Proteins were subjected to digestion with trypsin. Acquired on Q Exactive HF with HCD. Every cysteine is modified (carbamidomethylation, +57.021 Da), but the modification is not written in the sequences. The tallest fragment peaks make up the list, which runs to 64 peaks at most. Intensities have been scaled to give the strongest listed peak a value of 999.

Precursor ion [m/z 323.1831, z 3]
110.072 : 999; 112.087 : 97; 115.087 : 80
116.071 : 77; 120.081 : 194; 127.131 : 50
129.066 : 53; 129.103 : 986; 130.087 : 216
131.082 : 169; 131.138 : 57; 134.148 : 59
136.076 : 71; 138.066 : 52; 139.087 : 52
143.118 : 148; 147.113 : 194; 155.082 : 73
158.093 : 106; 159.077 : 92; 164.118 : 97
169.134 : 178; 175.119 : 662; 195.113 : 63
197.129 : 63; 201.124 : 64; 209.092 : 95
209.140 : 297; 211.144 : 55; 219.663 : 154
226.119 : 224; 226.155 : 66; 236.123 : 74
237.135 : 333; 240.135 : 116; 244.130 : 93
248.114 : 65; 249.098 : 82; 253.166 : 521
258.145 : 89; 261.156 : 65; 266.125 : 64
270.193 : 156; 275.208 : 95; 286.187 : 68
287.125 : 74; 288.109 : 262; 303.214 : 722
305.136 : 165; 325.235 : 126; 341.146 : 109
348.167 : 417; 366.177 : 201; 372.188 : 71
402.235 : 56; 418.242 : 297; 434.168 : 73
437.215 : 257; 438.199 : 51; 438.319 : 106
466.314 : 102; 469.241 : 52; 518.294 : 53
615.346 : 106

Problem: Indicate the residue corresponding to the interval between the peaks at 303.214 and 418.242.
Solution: The spacing of 115.028 matches aspartate (D), whose residue mass is 115.027.

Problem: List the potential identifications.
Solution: {"HVEAIDKR": "near certain"}

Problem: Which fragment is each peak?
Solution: 175.119 [y1] | 303.214 [y2] | 418.242 [y3] | 237.135 [b2] | 366.177 [b3] | 437.215 [b4] | 158.093 [y1-NH3] | 286.187 [y2-NH3] | 348.167 [b3-H2O] | 209.140 [a2] | 110.072 [immonium H] | 112.087 [immonium R-NH3]

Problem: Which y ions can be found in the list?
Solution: y1, y2 and y3.